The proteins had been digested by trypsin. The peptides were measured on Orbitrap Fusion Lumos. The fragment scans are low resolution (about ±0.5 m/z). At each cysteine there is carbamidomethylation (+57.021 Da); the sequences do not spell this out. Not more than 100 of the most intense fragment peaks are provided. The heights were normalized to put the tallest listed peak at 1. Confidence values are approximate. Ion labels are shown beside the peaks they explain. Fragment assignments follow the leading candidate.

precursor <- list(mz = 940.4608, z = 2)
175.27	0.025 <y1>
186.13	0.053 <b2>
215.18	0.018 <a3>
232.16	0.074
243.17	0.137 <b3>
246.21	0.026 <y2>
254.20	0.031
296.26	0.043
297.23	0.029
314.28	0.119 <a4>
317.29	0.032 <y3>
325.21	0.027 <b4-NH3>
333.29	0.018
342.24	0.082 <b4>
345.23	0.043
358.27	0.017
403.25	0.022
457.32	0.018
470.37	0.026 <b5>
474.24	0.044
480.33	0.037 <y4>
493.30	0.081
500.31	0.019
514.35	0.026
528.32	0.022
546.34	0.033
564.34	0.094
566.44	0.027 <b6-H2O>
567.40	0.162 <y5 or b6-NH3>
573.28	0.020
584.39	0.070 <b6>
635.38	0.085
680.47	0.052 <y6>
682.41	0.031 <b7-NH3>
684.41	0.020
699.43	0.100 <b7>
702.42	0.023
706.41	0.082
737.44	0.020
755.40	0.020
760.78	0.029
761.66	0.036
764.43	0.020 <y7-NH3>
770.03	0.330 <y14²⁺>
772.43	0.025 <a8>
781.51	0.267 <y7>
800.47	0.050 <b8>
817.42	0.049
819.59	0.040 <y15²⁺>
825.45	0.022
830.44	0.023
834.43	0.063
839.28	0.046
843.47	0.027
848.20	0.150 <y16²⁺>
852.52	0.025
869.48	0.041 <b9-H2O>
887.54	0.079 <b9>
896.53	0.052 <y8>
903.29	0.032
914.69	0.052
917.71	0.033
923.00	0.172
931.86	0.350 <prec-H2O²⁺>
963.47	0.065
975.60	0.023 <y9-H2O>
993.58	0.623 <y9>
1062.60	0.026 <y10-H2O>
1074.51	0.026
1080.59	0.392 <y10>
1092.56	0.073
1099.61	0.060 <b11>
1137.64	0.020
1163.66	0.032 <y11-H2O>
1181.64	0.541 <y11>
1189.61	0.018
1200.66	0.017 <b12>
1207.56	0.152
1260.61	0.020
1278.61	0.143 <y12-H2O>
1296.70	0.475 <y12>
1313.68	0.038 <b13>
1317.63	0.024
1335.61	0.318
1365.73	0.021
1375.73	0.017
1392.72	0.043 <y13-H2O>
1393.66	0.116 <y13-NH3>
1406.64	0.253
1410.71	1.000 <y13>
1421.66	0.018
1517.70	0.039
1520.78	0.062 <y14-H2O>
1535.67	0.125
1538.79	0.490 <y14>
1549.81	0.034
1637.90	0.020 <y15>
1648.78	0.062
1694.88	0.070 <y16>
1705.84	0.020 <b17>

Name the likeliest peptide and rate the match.
GQGVKNDTSPDTISYAAR - 0.99

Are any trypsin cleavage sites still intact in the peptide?
The sequence shows 1: after K5.

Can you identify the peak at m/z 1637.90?
m/z 1637.90, ion y15, the last 15 residues (VKNDTSPDTISYAAR), charge 1+.